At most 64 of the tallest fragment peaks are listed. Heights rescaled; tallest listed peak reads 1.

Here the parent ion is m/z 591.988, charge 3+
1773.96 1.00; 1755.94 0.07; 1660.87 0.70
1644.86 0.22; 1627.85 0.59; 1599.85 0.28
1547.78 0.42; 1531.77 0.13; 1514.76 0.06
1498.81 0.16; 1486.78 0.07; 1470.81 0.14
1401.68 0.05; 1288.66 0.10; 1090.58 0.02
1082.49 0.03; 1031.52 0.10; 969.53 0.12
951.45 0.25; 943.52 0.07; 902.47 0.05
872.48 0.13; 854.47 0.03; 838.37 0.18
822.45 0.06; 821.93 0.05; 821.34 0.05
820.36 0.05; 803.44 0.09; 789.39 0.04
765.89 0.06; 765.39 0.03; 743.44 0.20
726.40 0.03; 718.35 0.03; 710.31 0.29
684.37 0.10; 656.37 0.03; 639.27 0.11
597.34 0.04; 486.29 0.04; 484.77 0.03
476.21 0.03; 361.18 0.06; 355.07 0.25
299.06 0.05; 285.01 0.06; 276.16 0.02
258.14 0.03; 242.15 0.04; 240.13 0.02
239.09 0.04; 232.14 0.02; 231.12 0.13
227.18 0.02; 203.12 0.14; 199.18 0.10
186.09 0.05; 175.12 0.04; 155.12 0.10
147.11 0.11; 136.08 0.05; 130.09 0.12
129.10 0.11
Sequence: ILGRDEFAETRPLEK - 99%
Molecular formula: C78H128N22O25; Matched intensity: 62%; Cleavages seen: 9 of 14; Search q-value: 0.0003
Marked peaks:
1773.96 1.00 "p"; 1755.94 0.07 "none"; 1660.87 0.70 "y14"
1644.86 0.22 "none"; 1627.85 0.59 "b14"; 1599.85 0.28 "a14"
1547.78 0.42 "y13"; 1531.77 0.13 "none"; 1514.76 0.06 "none"
1498.81 0.16 "b13"; 1486.78 0.07 "none"; 1470.81 0.14 "a13"
1401.68 0.05 "none"; 1288.66 0.10 "b11"; 1090.58 0.02 "y9"
1082.49 0.03 "none"; 1031.52 0.10 "b9"; 969.53 0.12 "none"
951.45 0.25 "none"; 943.52 0.07 "y8"; 902.47 0.05 "b8"
872.48 0.13 "y7"; 854.47 0.03 "y7-H2O"; 838.37 0.18 "none"
822.45 0.06 "y14-H2O^2+ isotope"; 821.93 0.05 "y14-H2O^2+"; 821.34 0.05 "none"
820.36 0.05 "none"; 803.44 0.09 "none"; 789.39 0.04 "none"
765.89 0.06 "y13-NH3^2+"; 765.39 0.03 "y13-H2O^2+"; 743.44 0.20 "y6"
726.40 0.03 "none"; 718.35 0.03 "none"; 710.31 0.29 "none"
684.37 0.10 "b6"; 656.37 0.03 "a6"; 639.27 0.11 "none"
597.34 0.04 "none"; 486.29 0.04 "y4"; 484.77 0.03 "none"
476.21 0.03 "none"; 361.18 0.06 "none"; 355.07 0.25 "none"
299.06 0.05 "none"; 285.01 0.06 "none"; 276.16 0.02 "y2"
258.14 0.03 "y2-H2O"; 242.15 0.04 "none"; 240.13 0.02 "none"
239.09 0.04 "none"; 232.14 0.02 "none"; 231.12 0.13 "none"
227.18 0.02 "b2"; 203.12 0.14 "none"; 199.18 0.10 "a2"
186.09 0.05 "none"; 175.12 0.04 "none"; 155.12 0.10 "none"
147.11 0.11 "y1"; 136.08 0.05 "none"; 130.09 0.12 "y1-NH3"
129.10 0.11 "y1-H2O"

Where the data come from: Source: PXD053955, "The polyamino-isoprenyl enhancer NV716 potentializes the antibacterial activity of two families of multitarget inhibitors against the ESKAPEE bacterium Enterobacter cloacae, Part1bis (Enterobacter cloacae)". The material is from Enterobacter cloacae. Conditions of this sample: strain: ATCC 23355; material: cell lysate; extract: streptavidin enrichment of click-labelled proteins. Proteins were digested with trypsin. The instrument was Q Exactive Plus. Note that fragments of known charge are reported as if singly charged.